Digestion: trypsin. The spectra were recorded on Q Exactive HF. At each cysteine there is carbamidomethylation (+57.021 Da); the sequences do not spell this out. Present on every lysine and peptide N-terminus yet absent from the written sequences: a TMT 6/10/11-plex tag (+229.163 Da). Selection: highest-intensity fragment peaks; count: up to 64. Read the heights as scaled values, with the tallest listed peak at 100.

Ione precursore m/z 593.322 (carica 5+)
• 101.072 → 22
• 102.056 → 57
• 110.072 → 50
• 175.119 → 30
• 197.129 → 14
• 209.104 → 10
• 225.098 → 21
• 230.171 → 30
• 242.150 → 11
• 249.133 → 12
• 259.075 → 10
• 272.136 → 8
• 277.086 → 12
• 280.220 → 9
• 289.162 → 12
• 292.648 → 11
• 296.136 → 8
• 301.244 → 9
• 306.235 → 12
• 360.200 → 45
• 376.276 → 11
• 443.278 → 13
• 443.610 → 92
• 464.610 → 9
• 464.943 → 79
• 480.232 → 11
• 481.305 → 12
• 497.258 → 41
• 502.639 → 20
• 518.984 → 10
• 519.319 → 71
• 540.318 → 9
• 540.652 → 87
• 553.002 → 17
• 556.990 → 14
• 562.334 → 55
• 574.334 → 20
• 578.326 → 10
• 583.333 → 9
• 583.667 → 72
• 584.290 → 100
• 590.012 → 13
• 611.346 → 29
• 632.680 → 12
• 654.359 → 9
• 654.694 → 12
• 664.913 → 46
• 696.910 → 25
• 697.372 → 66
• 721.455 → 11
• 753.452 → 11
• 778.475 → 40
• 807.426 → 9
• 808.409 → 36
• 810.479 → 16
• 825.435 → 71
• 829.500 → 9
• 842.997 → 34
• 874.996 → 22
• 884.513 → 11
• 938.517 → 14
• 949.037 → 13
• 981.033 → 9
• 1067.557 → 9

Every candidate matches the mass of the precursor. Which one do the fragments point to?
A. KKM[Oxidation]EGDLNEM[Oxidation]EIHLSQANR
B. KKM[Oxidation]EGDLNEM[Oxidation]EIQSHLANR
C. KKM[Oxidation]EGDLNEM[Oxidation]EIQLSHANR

Candidate C. Matched b and y ions: 15 for A, 16 for B and 20 for C.

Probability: 99%
Explained peaks: 584.290 [y5], 540.652 [b8+++], 464.943 [b6+++], 583.667 [b9+++], 825.435 [y7], 697.372 [y6], 102.056 [Imm-E], 110.072 [Imm-H], 360.200 [y3], 497.258 [y4], 808.409 [y7-NH3], 230.171 [tag ion], 175.119 [y1], 696.910 [b6++], 874.996 [b9++], 101.072 [Imm-Q], 225.098 [internal SH], 502.639 [b7+++], 810.479 [b8++], 938.517 [y8], 289.162 [y2], 249.133 [y4++], 632.680 [b10+++], 277.086 [internal M[Oxidation]E], 242.150 [internal IQ], 753.452 [b7++], 292.648 [y5++], 480.232 [y4-NH3], 259.075 [internal M[Oxidation]E-H2O], 209.104 [internal HA], 1067.557 [y9], 807.426 [y7-H2O], 272.136 [y2-NH3], 296.136 [internal SHA]